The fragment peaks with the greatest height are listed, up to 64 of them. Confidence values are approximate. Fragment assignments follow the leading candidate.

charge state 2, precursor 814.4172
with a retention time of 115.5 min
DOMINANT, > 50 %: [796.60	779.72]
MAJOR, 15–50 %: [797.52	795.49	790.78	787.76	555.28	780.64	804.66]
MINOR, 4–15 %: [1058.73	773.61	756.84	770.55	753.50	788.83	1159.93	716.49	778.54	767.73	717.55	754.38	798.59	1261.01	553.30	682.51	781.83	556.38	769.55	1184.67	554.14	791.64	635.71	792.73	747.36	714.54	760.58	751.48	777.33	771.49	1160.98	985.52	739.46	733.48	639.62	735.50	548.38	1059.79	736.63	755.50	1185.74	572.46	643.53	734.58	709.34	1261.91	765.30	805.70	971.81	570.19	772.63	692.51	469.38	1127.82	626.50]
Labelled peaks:
- 1058.73: y10
- 756.84: y7
- 753.50: b7-H2O
- 1159.93: y11
- 1261.01: y12
- 1184.67: b11
- 1160.98: y11 13C
- 985.52: b9
- 1059.79: y10 13C
- 1185.74: b11 13C
- 572.46: y5
- 643.53: y6
- 1261.91: y12 13C
- 971.81: y9
- 469.38: b4
Possible identities:
- [Formyl]-SHDTTSNTLAQLLAK (outside chance)
Precursor neutral mass: 1626.820 Da

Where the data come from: Sample: Homo sapiens. The sample: material: carotid atherosclerotic plaque tissue; clinical group: carotid atherosclerosis; method: SDS-PAGE in-gel tryptic digest, label-free LC-MS/MS; fraction: gel band 14. Proteolysis was carried out with trypsin. Peptide fragmentation: CID. Fragment tolerance: 0.5 m/z.